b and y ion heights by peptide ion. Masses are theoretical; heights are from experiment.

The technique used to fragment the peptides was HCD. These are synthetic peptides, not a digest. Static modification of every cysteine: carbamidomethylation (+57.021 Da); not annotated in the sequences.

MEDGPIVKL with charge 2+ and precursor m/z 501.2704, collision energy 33
132.102   339 <y1>
260.197   1000 <y2>
261.090   484 <b2>
359.265   387 <y3>
376.117   91 <b3>
433.139   49 <b4>
569.402   173 <y5>
626.424   558 <y6>
643.276   63 <b6>
741.451   744 <y7>
870.493   641 <y8>

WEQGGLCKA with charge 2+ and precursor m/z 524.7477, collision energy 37
218.150   744 <y2>
316.129   493 <b2>
378.181   1000 <y3>
491.265   243 <y4>
548.286   264 <y5>
605.308   877 <y6>
733.366   481 <y7>
862.409   808 <y8>

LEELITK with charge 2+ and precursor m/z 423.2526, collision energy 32
147.113   732 <y1>
243.134   629 <b2>
248.160   871 <y2>
361.245   340 <y3>
372.177   539 <b3>
474.329   160 <y4>
603.371   1000 <y5>
732.414   997 <y6>

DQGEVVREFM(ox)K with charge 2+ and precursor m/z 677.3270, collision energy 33
147.113   425 <y1>
244.093   1000 <b2>
294.148   224 <y2>
301.114   344 <b3>
430.157   283 <b4>
441.217   110 <y3>
457.222   32 <b8(2+)>
462.752   42 <y7(2+)>
527.273   53 <y8(2+)>
529.225   80 <b5>
530.757   14 <b9(2+)>
555.784   239 <y9(2+)>
619.814   347 <y10(2+)>
726.360   216 <y5>
784.395   67 <b7>
825.429   264 <y6>
913.437   155 <b8>
924.497   282 <y7>
1053.540   106 <y8>
1060.506   171 <b9>
1110.561   534 <y9>
1207.541   80 <b10>

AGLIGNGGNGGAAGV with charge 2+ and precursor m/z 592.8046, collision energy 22
118.086   600 <y1>
175.108   1000 <y2>
242.150   453 <b3>
246.145   519 <y3>
317.182   322 <y4>
355.234   325 <b4>
830.375   439 <y11>
939.464   649 <b12>
1010.501   530 <b13>
1067.523   410 <b14>

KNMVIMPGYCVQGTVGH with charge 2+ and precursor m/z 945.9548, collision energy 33
156.077   857 <y1>
213.098   825 <y2>
243.145   311 <b2>
312.167   203 <y3>
374.186   399 <b3>
413.214   126 <y4>
470.236   398 <y5>
473.254   375 <b4>
586.338   424 <b5>
598.294   182 <y6>
697.363   180 <y7>
717.379   418 <b6>
857.393   150 <y8>
1020.457   78 <y9>
1077.478   157 <y10>
1174.531   1000 <y11>
1305.571   266 <y12>
1418.656   118 <y13>

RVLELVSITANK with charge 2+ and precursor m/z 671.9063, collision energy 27
147.113   698 <y1>
261.156   964 <y2>
332.193   424 <y3>
399.248   109 <b7(2+)>
433.241   491 <y4>
498.303   168 <b4>
506.314   311 <b9(2+)>
611.388   162 <b5>
633.357   237 <y6>
710.456   648 <b6>
797.488   513 <b7>
910.572   857 <b8>
1011.620   602 <b9>
1082.657   1000 <b10>
1186.704   140 <y11>
1196.700   682 <b11>

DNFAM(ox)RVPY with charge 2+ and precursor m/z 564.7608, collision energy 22
182.081   22 <y1>
230.077   174 <b2>
279.134   1000 <y2>
376.163   20 <b6(2+)>
377.146   78 <b3>
378.202   20 <y3>
425.697   66 <b7(2+)>
448.183   36 <b4>
450.226   107 <y7(2+)>
474.224   64 <b8(2+)>
507.247   8 <y8(2+)>
534.303   55 <y4>
595.218   15 <b5>
681.339   94 <y5>
751.319   31 <b6>
752.376   195 <y6>
850.388   685 <b7>
899.444   75 <y7>